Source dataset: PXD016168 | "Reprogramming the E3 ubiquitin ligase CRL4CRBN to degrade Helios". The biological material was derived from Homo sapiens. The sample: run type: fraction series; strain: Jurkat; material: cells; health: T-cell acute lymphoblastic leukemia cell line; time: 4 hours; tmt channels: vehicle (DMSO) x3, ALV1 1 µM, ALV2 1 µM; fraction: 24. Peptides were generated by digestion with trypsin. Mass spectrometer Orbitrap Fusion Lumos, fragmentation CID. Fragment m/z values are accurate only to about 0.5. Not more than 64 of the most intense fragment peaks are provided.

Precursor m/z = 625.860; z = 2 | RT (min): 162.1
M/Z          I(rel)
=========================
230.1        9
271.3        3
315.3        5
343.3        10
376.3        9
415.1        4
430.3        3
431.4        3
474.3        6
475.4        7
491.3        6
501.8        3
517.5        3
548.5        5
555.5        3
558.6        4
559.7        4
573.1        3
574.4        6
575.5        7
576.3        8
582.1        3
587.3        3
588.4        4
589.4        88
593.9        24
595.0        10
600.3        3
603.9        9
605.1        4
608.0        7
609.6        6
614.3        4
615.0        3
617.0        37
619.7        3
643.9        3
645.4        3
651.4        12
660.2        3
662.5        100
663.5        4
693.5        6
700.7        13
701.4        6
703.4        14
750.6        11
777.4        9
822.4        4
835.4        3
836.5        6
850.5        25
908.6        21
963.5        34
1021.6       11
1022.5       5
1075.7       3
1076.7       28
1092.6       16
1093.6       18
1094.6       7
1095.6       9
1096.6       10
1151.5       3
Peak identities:
- 271.3: y(2)-NH3
- 315.3: a(1)
- 343.3: b(1)
- 474.3: b(2)
- 548.5: y(4)
- 589.4: b(3)
- 617.0: precursor-H2O++
- 645.4: y(5)-NH3
- 662.5: y(5)
- 663.5: y(5) M+1
- 703.4: b(4)
- 777.4: y(6)
- 822.4: a(5)
- 850.5: b(5)
- 908.6: y(7)
- 963.5: b(6)
- 1076.7: b(7)
Proposed peptides: {"[+229.1629]-LMDNFLIR": "99%"}
Modified residues: a TMT 6/10/11-plex tag on the N-terminus; Elemental formula: C54[13C]4H96N13[15N]O14S; Backbone bonds with an ion: 7 of 7; Protein's organism: Homo sapiens; Stretches of unproven order: none